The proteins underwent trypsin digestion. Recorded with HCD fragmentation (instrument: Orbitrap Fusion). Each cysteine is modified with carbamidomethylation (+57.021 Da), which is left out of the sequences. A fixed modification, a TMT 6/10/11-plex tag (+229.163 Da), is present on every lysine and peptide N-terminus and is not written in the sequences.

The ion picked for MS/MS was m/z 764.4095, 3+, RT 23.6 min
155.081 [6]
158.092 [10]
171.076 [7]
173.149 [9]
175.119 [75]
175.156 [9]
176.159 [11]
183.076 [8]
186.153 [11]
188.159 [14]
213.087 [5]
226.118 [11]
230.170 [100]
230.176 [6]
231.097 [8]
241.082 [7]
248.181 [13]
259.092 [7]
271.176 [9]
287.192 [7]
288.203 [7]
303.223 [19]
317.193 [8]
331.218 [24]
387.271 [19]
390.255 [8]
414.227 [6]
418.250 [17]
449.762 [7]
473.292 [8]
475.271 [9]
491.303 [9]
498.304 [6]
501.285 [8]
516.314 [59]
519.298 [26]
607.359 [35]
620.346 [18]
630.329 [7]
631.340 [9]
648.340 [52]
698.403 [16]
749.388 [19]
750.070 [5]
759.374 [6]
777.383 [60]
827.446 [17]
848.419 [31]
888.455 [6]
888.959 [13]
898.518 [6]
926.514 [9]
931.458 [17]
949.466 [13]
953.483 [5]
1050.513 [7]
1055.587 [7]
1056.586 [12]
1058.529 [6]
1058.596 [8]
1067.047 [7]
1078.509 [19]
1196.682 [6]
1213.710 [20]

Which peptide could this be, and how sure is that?
TSTEEATEPQKDEVLR
Conf.: high, 99%

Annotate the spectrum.
y_1-NH3 (158.092); y_1 (175.119); internal-TE-H2O (213.087); internal-PQ (226.118); tag ion (230.170); internal-TE (231.097); internal-EE-H2O (241.082); internal-EE (259.092); y_2-NH3 (271.176); y_2 (288.203); a_1 (303.223); b_1 (331.218); y_3 (387.271); a_2 (390.255); b_2 (418.250); internal-KD (473.292); a_3 (491.303); y_4-H2O (498.304); b_3-H2O (501.285); y_4 (516.314); b_3 (519.298); y_8++ (607.359); a_4 (620.346); b_4-H2O (630.329); y_5 (631.340); b_4 (648.340); internal-PQKD (698.403); a_5 (749.388); b_5-H2O (759.374); b_5 (777.383); internal-PQKDE (827.446); b_6 (848.419); b_12++ (888.455); b_12++ isotope (888.959); internal-PQKDEV (926.514); b_7-H2O (931.458); b_7 (949.466); a_8 (1050.513); b_8 (1078.509); y_8-NH3 (1196.682); y_8 (1213.710)